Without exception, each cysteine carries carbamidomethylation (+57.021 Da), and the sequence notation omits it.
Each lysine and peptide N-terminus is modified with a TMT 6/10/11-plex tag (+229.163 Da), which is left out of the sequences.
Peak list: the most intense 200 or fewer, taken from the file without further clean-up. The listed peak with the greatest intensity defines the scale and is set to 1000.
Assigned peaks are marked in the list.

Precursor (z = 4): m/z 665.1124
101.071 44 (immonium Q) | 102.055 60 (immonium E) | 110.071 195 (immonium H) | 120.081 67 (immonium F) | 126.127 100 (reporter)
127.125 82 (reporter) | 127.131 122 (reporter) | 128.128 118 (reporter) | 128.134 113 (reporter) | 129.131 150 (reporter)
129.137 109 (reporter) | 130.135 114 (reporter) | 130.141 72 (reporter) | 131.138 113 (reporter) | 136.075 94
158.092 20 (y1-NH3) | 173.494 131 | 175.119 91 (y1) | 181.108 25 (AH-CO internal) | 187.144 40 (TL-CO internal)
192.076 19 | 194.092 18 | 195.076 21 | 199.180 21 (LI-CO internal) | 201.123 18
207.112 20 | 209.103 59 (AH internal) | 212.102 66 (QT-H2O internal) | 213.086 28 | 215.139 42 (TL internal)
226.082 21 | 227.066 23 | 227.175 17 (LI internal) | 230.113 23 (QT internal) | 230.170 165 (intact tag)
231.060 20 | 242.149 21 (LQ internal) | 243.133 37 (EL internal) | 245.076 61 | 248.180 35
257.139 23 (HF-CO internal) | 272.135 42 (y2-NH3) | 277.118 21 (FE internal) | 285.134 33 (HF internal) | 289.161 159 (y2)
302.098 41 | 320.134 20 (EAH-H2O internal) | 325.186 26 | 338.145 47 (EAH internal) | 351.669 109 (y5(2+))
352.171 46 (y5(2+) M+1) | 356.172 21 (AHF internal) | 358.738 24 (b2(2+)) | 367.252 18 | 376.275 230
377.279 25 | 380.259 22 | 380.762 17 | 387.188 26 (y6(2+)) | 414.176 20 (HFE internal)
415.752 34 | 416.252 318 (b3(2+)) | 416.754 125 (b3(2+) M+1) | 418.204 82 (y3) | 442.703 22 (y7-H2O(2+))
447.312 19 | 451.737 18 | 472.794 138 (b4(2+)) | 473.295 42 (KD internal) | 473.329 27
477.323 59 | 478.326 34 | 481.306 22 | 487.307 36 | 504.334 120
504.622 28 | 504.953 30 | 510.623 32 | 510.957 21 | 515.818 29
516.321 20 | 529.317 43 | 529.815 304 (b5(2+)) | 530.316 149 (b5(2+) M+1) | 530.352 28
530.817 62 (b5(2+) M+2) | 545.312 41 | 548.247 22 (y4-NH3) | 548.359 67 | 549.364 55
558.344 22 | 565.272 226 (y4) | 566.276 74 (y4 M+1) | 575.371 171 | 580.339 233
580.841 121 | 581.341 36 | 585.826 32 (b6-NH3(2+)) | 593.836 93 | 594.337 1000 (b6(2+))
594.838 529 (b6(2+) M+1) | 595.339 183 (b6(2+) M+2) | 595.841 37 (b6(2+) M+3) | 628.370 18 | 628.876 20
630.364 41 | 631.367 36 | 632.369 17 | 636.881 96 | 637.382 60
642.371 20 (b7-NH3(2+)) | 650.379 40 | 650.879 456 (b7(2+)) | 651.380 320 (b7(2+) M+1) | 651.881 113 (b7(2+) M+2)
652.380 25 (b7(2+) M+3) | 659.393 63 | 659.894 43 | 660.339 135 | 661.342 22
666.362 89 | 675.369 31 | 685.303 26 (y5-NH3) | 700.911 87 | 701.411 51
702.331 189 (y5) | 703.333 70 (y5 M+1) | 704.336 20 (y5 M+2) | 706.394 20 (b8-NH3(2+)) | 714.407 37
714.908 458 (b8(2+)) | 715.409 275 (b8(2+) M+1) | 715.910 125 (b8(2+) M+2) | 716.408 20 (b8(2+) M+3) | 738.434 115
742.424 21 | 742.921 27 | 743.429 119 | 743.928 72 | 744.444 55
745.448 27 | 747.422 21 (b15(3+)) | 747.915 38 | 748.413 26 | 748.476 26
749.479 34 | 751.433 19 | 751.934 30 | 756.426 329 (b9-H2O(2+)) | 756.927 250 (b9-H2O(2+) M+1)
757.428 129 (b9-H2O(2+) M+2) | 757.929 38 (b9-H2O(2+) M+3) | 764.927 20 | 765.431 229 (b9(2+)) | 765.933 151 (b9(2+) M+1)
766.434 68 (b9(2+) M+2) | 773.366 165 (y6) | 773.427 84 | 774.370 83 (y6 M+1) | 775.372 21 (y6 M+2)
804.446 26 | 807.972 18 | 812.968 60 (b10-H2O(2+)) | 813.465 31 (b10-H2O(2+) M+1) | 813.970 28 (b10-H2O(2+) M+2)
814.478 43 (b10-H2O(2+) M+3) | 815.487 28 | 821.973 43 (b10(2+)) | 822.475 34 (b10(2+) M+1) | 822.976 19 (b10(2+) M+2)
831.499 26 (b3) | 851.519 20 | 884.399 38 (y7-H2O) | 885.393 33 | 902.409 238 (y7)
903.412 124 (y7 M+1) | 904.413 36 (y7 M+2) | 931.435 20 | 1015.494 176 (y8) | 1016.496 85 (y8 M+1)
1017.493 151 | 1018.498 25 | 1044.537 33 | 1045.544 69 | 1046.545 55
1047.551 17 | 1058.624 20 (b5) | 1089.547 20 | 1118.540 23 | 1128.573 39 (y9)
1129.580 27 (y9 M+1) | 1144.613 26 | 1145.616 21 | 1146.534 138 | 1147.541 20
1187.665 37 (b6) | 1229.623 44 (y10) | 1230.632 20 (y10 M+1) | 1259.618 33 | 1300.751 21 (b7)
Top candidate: EKDLNELQTLIEAHFENR
ID confidence: high
Mods: only the fixed ones
Precursor mass error: -0.8 ppm
Explained intensity: 70%
Bond coverage: 16 of 17
From protein: Troponin T, cardiac muscle (Tnnt2, H8WGD3)
Position in protein: 106-123
Termini: one end was not made by the enzyme
Stretches of unproven order: E1-K2

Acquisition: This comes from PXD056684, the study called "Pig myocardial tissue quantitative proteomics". The biological material was derived from Sus scrofa domesticus. Myocardial proteins were digested with trypsin on 30K filters and labelled with TMT10plex. Peptides were separated on a 50 cm C18 nano-column with a 300 min gradient and analysed on an Orbitrap Fusion by DDA with HCD fragmentation. Enzyme used for proteolysis: trypsin. How were the spectra acquired? On Orbitrap Fusion, using HCD.